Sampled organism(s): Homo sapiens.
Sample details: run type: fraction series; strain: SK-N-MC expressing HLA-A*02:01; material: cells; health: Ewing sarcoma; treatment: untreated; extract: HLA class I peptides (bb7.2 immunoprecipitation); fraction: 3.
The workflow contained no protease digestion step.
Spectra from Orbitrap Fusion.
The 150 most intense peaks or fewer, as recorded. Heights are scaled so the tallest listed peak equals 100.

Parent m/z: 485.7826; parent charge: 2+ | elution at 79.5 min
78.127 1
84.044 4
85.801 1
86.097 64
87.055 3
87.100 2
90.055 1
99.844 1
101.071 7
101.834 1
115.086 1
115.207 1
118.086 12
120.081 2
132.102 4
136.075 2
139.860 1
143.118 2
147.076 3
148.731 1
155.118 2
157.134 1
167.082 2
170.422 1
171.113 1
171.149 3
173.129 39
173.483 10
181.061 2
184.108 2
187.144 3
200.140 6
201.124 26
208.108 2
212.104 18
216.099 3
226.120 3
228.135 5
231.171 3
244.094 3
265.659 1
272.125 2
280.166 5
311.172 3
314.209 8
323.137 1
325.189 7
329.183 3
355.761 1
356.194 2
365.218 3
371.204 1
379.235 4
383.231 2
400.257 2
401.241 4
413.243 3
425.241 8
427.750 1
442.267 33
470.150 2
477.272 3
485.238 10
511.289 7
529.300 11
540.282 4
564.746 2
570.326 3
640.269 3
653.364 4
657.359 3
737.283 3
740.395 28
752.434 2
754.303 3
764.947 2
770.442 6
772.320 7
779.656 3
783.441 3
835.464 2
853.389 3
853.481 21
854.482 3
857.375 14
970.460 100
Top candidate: SLLSQPNLV
Probability correct: 0.99
Modified residues: none | Chemical formula: C43H75N11O14 | Mass error: +1.2 ppm | Protein's organism: Homo sapiens | Measured neutral mass: 969.551 Da | Stretches of unproven order: S1-L2, P6-N7
Interpreted peaks: {"84.044": "immonium Q-NH3", "86.097": "immonium L/I", "87.055": "immonium N", "87.100": "immonium L/I+i", "101.071": "immonium Q", "118.086": "y(1)", "173.129": "a(2)", "184.108": "internal-PN-CO", "200.140": "internal-NL-CO", "201.124": "b(2)", "212.104": "internal-PN", "216.099": "internal-SQ", "226.120": "internal-QP", "228.135": "internal-NL", "231.171": "y(2)", "311.172": "internal-LSQ-H2O", "314.209": "b(3)", "325.189": "internal-PNL", "329.183": "internal-LSQ", "383.231": "b(4)-H2O", "401.241": "b(4)", "425.241": "y(4)-NH3", "442.267": "y(4)", "477.272": "prec-NH3^2", "511.289": "b(5)-H2O", "529.300": "b(5)", "570.326": "y(5)", "657.359": "y(6)", "740.395": "b(7)", "752.434": "y(7)-H2O", "770.442": "y(7)", "835.464": "b(8)-H2O", "853.481": "b(8)", "854.482": "b(8)+i"}